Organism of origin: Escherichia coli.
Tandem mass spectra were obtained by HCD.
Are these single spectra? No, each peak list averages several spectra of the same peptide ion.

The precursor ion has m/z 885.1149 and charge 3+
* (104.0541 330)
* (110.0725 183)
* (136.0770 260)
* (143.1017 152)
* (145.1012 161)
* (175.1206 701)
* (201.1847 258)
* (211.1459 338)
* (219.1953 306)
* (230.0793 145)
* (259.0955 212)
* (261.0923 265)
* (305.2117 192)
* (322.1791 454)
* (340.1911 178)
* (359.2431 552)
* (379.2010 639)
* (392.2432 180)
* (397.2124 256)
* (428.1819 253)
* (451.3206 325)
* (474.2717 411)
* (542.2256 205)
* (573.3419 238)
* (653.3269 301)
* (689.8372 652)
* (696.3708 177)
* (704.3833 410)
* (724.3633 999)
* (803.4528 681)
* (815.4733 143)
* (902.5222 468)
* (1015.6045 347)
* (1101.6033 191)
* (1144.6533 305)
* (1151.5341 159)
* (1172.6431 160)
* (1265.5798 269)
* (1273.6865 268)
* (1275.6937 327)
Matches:
1) (+304.21)-STC(+57.02)APTNDNLMELVVMVDALR, 0.99
Modified residues: an iTRAQ 8-plex tag on the N-terminus and carbamidomethylation on C3; Molecular formula: C104[13C]7H189N30[15N]O37S3; Calculated monoisotopic mass: 2652.3228 Da; Cleavages seen: 15 of 20; Protein: Ribose-phosphate pyrophosphokinase (prs, P0A717); Protein positions: 58-78; Protein's organism: Escherichia coli; Stretches of unproven order: T2-C3, P5-D8, A19-L20
Explained peaks: 175.12 y1+, 359.24 y3+, 474.27 y4+, 573.34 y5+, 704.38 y6+, 803.45 y7+, 902.52 y8+, 1015.60 y9+, 1144.65 y10+, 1275.69 y11+, 392.24 b1+, 653.33 b3+, 724.36 b4+, 1151.53 b8+, 1265.58 b9+, 696.37 a4+, 230.08 internal ND, 261.09 internal ME, 428.18 internal PTND, 542.23 internal PTNDN, 104.05 M immonium, 305.21 whole tag